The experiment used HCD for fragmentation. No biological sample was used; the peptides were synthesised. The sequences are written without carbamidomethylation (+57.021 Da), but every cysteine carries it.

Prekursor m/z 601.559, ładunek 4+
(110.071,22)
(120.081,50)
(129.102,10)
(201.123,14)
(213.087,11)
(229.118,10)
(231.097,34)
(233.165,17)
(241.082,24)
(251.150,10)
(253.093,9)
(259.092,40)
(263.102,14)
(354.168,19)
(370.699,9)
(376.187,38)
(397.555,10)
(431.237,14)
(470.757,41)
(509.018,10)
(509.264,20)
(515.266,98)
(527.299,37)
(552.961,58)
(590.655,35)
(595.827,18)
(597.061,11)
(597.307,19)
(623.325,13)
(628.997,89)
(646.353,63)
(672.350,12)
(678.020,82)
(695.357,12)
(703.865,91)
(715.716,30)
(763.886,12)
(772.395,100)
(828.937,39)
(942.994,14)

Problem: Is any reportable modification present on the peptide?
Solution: None.

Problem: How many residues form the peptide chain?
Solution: The peptide has 21 residues.

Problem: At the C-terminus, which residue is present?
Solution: R, arginine.

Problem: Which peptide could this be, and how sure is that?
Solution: EELFDILHDTHLSIGHGGRTR - secure, 99%

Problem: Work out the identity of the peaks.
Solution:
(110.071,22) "H immonium"
(120.081,50) "F immonium"
(129.102,10) "n/a"
(201.123,14) "LS internal"
(213.087,11) "n/a"
(229.118,10) "DI internal"
(231.097,34) "a2"
(233.165,17) "n/a"
(241.082,24) "b2-18"
(251.150,10) "LH internal"
(253.093,9) "HD internal"
(259.092,40) "b2"
(263.102,14) "FD internal"
(354.168,19) "b3-18"
(370.699,9) "y7(2+)"
(376.187,38) "LFD internal"
(397.555,10) "y11(3+)"
(431.237,14) "y12(3+)"
(470.757,41) "y9(2+)"
(509.018,10) "n/a"
(509.264,20) "n/a"
(515.266,98) "y14(3+)"
(527.299,37) "y10(2+)"
(552.961,58) "y15(3+)"
(590.655,35) "y16(3+)"
(595.827,18) "y11(2+)"
(597.061,11) "prec-18(4+)"
(597.307,19) "prec-17(4+)"
(623.325,13) "n/a"
(628.997,89) "y17(3+)"
(646.353,63) "y12(2+)"
(672.350,12) "n/a"
(678.020,82) "y18(3+)"
(695.357,12) "y13-17(2+)"
(703.865,91) "y13(2+)"
(715.716,30) "y19(3+)"
(763.886,12) "y14-17(2+)"
(772.395,100) "y14(2+)"
(828.937,39) "y15(2+)"
(942.994,14) "y17(2+)"

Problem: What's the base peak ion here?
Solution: That's y14(2+) at m/z 772.395, in other words the last 14 residues (HDTHLSIGHGGRTR), charge 2+.